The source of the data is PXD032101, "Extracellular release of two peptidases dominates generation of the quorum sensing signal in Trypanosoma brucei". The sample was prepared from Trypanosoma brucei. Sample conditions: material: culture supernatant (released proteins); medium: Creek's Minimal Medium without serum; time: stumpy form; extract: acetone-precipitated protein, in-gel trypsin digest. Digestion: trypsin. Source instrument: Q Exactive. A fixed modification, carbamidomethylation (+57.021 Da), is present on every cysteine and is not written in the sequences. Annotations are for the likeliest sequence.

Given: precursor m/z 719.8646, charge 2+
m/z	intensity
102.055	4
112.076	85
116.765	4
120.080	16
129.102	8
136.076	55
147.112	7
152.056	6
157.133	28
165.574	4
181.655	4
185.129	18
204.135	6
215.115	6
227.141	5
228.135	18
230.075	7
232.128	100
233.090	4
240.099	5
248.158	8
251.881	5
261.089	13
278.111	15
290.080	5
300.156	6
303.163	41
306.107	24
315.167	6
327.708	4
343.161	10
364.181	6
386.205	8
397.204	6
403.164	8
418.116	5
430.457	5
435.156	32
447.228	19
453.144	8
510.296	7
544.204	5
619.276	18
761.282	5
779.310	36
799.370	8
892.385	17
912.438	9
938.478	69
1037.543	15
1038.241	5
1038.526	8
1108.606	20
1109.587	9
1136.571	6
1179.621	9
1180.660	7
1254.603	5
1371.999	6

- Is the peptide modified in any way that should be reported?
  No, none to report.

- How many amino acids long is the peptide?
  Residues: 13.

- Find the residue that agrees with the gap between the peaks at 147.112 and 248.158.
  The spacing comes out at 101.046. That corresponds to threonine (T), residue mass 101.048.

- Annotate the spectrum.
  102.055 -> imm(E) | 129.102 -> y1-H2O | 136.076 -> imm(Y) | 147.112 -> y1 | 157.133 -> a2 | 185.129 -> b2 | 248.158 -> y2 | 300.156 -> b3 | 510.296 -> y4 | 799.370 -> y6 | 912.438 -> y7 | 1254.603 -> y11

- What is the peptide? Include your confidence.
  - IADGGILCEYVTK [almost certain, 99%]